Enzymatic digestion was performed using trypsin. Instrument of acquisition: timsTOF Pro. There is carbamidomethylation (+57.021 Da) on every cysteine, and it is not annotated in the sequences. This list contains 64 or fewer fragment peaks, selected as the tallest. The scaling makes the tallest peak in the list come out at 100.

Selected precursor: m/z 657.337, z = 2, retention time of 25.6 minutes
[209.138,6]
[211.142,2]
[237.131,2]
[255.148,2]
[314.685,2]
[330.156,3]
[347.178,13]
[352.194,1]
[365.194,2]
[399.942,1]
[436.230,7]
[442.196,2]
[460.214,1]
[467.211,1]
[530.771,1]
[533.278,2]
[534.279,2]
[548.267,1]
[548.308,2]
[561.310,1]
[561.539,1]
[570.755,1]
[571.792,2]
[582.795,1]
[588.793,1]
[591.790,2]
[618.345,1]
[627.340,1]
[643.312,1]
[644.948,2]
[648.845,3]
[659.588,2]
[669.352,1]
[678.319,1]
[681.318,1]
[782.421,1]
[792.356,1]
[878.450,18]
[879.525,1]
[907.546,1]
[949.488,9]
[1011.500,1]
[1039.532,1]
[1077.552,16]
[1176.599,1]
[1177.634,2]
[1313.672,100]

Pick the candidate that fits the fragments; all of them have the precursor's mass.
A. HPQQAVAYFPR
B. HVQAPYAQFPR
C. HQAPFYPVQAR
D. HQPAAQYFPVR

B.

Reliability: confident, 99%
Fragment matches: 209.138 a(2), 237.131 b(2), 255.148 y(2)-17, 347.178 b(3)-18, 365.194 b(3), 436.230 b(4), 530.771 y(9)-17^2+, 533.278 b(5), 618.345 y(5), 878.450 y(7), 949.488 y(8), 1077.552 y(9), 1176.599 y(10), 1313.672 precursor